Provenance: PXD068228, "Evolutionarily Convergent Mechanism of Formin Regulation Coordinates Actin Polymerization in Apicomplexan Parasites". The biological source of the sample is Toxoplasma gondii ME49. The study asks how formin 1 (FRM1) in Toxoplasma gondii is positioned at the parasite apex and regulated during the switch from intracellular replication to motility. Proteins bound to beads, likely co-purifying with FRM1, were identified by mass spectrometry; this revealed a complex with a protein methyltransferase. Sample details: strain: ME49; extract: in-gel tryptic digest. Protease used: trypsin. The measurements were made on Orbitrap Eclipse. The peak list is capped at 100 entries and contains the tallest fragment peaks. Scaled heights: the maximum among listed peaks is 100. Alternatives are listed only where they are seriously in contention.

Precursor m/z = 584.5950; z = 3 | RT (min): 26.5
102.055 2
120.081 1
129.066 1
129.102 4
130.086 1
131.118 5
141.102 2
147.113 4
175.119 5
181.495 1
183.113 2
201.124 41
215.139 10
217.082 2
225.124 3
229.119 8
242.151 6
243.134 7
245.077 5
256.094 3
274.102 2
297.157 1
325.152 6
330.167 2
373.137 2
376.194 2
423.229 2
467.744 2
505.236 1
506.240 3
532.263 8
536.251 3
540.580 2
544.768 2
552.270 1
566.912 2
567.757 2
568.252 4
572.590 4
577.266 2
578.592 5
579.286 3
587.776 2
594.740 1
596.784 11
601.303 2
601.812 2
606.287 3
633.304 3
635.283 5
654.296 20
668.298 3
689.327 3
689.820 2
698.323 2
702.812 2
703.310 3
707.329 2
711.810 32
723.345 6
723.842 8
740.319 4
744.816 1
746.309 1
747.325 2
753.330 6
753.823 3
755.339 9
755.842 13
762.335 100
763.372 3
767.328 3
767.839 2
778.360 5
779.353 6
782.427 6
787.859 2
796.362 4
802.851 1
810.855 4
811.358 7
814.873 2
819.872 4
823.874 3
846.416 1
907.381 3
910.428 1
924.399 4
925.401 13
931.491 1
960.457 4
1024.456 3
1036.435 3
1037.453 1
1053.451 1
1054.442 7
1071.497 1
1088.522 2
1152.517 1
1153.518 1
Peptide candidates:
#1 DLTDDEERATTENSR 99%
Modified residues: none | Elemental formula: C67H110N22O33 | Precursor error: +1.5 ppm | Share of listed intensity explained: 53% | Bonds covered: 11 of 14 | Source protein: Kinesin heavy chain, putative (TGME49_273560, A0A125YU28) | Order not fixed by the main ion series: D1-L2, R8-A9, N13-S14
Ion assignments:
ion	m/z
imm. E	102.055
y1	175.119
a2	201.124
LT internal	215.139
TD internal	217.082
b2	229.119
DE internal	245.077
b3	330.167
y3	376.194
y8^2+	467.744
y4	505.236
y9^2+	532.263
p-18^3+	578.592
y10-18^2+	587.776
y10^2+	596.784
y5	606.287
y11^2+	654.296
y6-18	689.327
y12-18^2+	702.812
y12-18^2+ isotope	703.310
y6	707.329
y12^2+	711.810
y13-18^2+	753.330
y13-17^2+	753.823
y13^2+	762.335